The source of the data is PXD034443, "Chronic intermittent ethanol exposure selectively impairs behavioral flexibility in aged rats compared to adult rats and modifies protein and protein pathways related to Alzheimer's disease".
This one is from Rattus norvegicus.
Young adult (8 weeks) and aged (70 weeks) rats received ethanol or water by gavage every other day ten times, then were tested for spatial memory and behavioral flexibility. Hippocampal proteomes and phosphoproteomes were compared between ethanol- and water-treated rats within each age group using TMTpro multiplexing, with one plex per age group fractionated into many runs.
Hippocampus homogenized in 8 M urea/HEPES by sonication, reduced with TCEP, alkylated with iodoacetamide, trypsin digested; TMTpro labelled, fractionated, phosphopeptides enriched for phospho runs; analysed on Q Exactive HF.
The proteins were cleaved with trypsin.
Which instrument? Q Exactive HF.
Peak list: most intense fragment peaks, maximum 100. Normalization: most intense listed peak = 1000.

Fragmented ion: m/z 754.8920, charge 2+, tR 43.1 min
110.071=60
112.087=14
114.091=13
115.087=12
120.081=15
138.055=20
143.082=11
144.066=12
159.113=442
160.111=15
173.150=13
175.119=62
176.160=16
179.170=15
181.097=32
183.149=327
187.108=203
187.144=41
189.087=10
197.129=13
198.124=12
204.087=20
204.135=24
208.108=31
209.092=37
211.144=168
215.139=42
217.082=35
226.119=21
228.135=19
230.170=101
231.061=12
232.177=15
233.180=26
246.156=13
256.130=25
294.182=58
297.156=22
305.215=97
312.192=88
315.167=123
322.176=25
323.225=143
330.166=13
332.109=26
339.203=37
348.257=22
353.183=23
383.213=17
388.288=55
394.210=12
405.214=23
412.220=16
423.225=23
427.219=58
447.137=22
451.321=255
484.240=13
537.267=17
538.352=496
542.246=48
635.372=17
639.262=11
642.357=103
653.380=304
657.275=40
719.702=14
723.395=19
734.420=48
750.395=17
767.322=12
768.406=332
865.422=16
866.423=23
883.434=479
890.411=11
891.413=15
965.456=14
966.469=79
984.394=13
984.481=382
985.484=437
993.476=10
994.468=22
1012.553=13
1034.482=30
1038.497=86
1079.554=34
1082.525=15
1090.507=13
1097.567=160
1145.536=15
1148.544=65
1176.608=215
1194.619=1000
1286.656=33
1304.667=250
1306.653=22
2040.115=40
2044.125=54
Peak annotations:
159.113: a2
183.149: internal PL-CO
187.108: b2
187.144: internal LT-CO
189.087: internal TD-CO
197.129: internal LT-H2O
198.124: internal QP-CO
211.144: internal PL
215.139: internal LT
217.082: internal TD
226.119: internal QP
228.135: internal VQ
231.061: internal DD
294.182: internal PLT-H2O
297.156: b3-H2O
305.215: tag ion
312.192: internal PLT
315.167: b3
330.166: internal LTD
332.109: internal TDD
339.203: internal QPL
394.210: b4-H2O
412.220: b4
427.219: internal PLTD
447.137: internal TDDD
451.321: y1
538.352: y2
542.246: internal PLTDD
635.372: y3-H2O
653.380: y3
657.275: internal PLTDDD
750.395: y4-H2O
768.406: y4
865.422: y5-H2O
883.434: y5
966.469: y6-H2O
984.481: y6
985.484: y6 isotope
1079.554: y7-H2O
1097.567: y7
1176.608: y8-H2O
1194.619: y8
1304.667: y9-H2O
Top hit: SVQPLTDDDSK(+304.21)
ID confidence: high, 99%
Monoisotopic mass: 1507.7691 Da
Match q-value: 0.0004
Protein's organism: Rattus norvegicus